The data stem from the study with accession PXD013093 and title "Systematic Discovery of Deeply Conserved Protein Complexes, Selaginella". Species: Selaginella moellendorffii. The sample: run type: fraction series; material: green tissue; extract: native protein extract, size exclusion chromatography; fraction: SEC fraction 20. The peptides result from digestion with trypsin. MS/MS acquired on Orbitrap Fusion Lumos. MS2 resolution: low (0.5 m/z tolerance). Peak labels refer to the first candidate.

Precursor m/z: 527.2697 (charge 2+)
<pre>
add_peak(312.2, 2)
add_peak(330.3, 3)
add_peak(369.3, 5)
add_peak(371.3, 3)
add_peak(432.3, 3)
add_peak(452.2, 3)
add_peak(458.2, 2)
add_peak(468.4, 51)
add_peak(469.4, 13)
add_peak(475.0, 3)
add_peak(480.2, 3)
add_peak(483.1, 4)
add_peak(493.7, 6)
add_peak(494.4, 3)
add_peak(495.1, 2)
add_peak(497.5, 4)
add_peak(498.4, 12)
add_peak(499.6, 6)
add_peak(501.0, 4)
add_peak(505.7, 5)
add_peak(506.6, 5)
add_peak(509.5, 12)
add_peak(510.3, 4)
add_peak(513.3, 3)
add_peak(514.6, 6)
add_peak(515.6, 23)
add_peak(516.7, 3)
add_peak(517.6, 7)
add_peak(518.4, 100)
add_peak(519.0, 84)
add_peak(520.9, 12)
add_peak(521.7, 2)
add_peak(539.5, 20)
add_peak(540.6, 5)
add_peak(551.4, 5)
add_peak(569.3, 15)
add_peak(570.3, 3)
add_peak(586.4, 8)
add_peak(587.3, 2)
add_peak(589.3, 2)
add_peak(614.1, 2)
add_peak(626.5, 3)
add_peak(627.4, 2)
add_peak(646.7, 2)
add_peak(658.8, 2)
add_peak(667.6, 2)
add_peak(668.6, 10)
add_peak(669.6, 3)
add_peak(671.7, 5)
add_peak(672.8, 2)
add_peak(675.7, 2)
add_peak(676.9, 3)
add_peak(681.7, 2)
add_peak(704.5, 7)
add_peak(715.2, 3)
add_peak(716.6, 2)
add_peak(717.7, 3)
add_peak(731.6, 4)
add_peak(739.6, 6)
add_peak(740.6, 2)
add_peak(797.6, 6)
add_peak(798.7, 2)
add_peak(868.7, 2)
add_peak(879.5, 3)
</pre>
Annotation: 369.3 = b4-17 | 468.4 = y4 | 469.4 = y4 iso1 | 498.4 = b5-17 | 518.4 = parent-18^2+ | 539.5 = y5 | 540.6 = y5 iso1 | 569.3 = b6-17 | 570.3 = b6-17 iso1 | 586.4 = b6 | 587.3 = b6 iso1 | 668.6 = y6 | 669.6 = y6 iso1 | 797.6 = y7 | 798.7 = y7 iso1 | 879.5 = b9
Peptide: QGAEEAPPVR
Estimated confidence: near certain, 99%
Modifications: none; Elemental formula: C44H72N14O16; Precursor error: -0.2 ppm; Share of listed intensity explained: 48%; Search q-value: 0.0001; Protein match: Thioredoxin domain-containing protein (SELMODRAFT_101985, D8RU18); Residues: 65-74